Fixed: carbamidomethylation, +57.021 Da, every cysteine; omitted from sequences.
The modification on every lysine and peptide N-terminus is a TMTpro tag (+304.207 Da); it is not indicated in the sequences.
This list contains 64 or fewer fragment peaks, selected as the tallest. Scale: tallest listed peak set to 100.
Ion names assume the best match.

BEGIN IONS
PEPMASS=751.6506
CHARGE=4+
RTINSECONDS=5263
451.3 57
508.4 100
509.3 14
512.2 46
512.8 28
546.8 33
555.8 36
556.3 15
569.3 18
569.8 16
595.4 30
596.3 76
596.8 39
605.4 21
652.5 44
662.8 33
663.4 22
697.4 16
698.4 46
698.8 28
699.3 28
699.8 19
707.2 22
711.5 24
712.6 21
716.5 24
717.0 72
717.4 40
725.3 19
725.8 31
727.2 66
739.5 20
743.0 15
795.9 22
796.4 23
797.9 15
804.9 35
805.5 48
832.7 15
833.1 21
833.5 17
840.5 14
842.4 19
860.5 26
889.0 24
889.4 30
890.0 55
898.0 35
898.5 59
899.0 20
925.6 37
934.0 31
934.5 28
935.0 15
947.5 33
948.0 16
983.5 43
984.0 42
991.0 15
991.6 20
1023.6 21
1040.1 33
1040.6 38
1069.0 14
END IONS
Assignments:
451.3 y1 +K
508.4 y2 +G
595.4 y3 +S
652.5 y4 +G
739.5 y5 +S
925.6 y7 +GE
804.9 y14^2
840.5 y15^2 +A
898.0 y16^2 +D
947.5 y17^2 +V
991.0 y18^2 +S
860.5 b6
1023.6 b7 +Y
727.2 b12^2
934.0 b16^2
983.5 b17^2 +V
1040.1 b18^2 +L
842.4 b14^2 or b6-H2O
509.3 y2 isotope
Proposed sequence: AVN[Deamidated]GVNYSVDAGETLAVLGESGSGK
P(correct): 80%
Runners-up: AVNGVN[Deamidated]YSVDAGETLAVLGESGSGK 15%
Same sequence; the site is what is uncertain.
Neutral mass: 3002.573 Da

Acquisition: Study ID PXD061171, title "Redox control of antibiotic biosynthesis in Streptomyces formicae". The sample is from Streptomyces formicae. Recorded for this sample: material: whole-cell biomass; medium: SFM agar; time: 5 days growth. Protease for the digest: trypsin. Which instrument and fragmentation? Orbitrap Eclipse and CID. Fragment masses are of low resolution, good to about 0.5 m/z.